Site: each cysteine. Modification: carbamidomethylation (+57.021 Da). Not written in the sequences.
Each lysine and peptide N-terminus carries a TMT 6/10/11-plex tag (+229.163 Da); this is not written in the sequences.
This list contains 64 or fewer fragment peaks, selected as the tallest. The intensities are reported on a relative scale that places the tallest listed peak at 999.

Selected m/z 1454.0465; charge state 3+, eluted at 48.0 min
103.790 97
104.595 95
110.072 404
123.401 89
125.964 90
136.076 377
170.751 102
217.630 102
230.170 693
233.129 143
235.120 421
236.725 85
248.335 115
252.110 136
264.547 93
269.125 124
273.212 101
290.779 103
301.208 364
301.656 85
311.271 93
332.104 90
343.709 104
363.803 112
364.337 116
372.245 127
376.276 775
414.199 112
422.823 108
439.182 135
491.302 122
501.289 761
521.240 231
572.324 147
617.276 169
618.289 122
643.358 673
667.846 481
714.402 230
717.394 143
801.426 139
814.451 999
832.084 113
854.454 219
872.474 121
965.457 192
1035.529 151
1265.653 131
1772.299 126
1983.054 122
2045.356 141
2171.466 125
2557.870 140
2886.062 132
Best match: AAEAAASAYYNPGNPHNVYMPTSQPPPPPYYPPEDK (0.90)
Chemical formula: C194[13C]8H289N45[15N]2O59S | Mass error: +4.3 ppm | Matched intensity: 74% | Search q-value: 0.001 | Source protein: WW domain-binding protein 2 (Wbp2, P97765) | Location: 223-258 | Measured neutral mass: 4359.118 Da | Stretches of unproven order: Y10-P27, P28-Y31, P33-E34
Peak labels:
H immonium	110.072
Y immonium	136.076
intact tag	230.170
internal PH	235.120
internal HN	252.110
internal NPG	269.125
a1	273.212
b1	301.208
b2	372.245
y1	376.276
internal PTSQ	414.199
internal PPED	439.182
y2	491.302
b3	501.289
internal PPYY	521.240
b4	572.324
internal PGNPHN	617.276
internal PPPYY	618.289
b5	643.358
y9++	667.846
b6	714.402
y4	717.394
b7	801.426
y5	814.451
b8-H2O	854.454
b8	872.474
b9	1035.529

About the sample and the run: This one is from Mus musculus. Sample conditions: strain: C57BL/6 background; material: tibialis anterior muscle; health: mixed: healthy and Duchenne muscular dystrophy models; time: 80 weeks of age; multiplexed genotypes: wild type, mdx, mdx52 (3 mice each); fraction: IEF fraction 66. Peptides were produced with trypsin as the protease. The instrument was Q Exactive, and the fragmentation method was HCD.